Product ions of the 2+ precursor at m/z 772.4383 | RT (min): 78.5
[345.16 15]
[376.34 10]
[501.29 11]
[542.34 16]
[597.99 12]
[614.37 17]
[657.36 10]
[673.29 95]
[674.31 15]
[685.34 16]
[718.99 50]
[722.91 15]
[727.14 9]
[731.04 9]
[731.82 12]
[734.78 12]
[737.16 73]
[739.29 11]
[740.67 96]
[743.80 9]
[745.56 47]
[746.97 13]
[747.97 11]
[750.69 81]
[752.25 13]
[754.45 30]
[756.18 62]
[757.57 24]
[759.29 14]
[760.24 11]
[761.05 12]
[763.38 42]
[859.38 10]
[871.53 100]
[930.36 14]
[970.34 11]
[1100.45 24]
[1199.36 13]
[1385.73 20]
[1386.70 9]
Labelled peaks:
y6	673.29
y8	859.38
y9	930.36
y11	1100.45
y12	1199.36
b1	345.16
b3	501.29
b4	614.37
b5	685.34
b6	756.18
b7	871.53
b8	970.34
a5	657.36
precursor-H2O^2	763.38
y6 M+1	674.31
ID: (tmt)-DVGLAADVGTLQR, probability 0.99
Modifications: a TMT 6/10/11-plex tag on the N-terminus | Molecular formula: C63[13C]4H115N18[15N]O22 | Calculated monoisotopic mass: 1542.8569 Da | Error: +3.4 ppm | Matched intensity: 42% | Bond coverage: 8 of 12 | Protein match: Delta(3,5)-Delta(2,4)-dienoyl-CoA isomerase, mitochondrial (ECH1, Q13011) | Protein positions: 199-211 | Species: Homo sapiens | Order not fixed by the main ion series: G9-R13

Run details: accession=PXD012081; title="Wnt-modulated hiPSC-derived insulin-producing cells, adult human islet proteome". Taxon: Homo sapiens. Experimental condition: run type: fraction series; material: hiPSC-derived pancreatic endocrine cells and adult pancreatic islets (mixed in TMT pool); extract: basic pH reversed-phase peptide fraction. Digestion of the proteins employed trypsin. Run on Orbitrap Fusion, fragmented with CID. Fragment masses are of low resolution, good to about 0.5 m/z.